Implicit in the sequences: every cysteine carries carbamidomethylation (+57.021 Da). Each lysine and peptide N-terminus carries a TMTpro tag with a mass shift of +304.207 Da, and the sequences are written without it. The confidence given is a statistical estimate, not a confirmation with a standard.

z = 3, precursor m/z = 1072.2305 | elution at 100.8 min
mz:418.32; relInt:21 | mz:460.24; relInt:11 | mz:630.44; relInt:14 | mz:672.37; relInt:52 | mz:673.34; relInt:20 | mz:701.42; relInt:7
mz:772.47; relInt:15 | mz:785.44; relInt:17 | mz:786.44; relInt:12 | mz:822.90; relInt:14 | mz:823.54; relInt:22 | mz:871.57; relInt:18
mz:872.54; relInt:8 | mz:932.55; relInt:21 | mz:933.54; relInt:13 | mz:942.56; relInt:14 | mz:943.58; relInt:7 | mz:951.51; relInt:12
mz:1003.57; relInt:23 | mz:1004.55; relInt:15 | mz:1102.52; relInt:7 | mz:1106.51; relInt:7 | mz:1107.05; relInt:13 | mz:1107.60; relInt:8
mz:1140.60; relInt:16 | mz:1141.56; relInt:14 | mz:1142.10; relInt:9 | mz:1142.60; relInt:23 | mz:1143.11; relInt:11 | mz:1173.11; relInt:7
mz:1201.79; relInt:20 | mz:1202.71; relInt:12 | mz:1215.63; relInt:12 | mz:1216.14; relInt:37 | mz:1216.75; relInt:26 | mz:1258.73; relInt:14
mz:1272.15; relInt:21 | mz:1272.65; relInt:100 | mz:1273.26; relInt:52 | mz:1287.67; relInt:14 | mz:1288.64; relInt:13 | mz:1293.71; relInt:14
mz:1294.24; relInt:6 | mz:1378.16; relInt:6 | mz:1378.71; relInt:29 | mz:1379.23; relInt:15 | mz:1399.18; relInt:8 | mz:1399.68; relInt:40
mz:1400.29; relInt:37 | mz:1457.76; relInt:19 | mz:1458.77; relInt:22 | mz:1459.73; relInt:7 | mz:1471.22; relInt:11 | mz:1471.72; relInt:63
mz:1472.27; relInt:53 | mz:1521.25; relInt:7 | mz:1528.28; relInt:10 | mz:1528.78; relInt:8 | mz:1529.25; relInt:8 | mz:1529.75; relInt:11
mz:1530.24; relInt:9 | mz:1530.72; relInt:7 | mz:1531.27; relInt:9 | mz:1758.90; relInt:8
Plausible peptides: {"LPDAAVACVGGGSNAIGLFHAFIPDADVR": 0.85}
Mods: only the fixed ones; Precursor error: +4.1 ppm; Bond coverage: 20 of 28; Stretches of unproven order: P2-D3, G11-A15, G17-L18, P24-D25, A26-D27
Annotated peaks:
mz,ion
418.32,b1
460.24,y4
630.44,b3
672.37,y6
673.34,y6 13C
701.42,b4
772.47,b5
785.44,y7
822.90,b15^2
871.57,b6
872.54,b6 13C
932.55,y8
933.54,y8 13C
942.56,b7
943.58,b7 13C
1003.57,y9
1004.55,y9 13C
1102.52,b8
1107.05,b20^2
1140.60,y10
1141.56,y10 13C
1142.10,b21^2
1201.79,b9
1202.71,b9 13C
1215.63,b22^2
1258.73,b10
1272.65,b23^2
1287.67,y11
1288.64,y11 13C
1378.71,b25^2
1399.68,y28^2
1457.76,y13
1471.72,b27^2
1521.25,b28^2

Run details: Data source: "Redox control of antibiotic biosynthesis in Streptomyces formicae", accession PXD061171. Sample from Streptomyces formicae. Sample details: material: whole-cell biomass; medium: SFM agar; time: 5 days growth. Protease: trypsin. Run on Orbitrap Eclipse, fragmented with CID. Expect fragment mass errors of up to 0.5 m/z.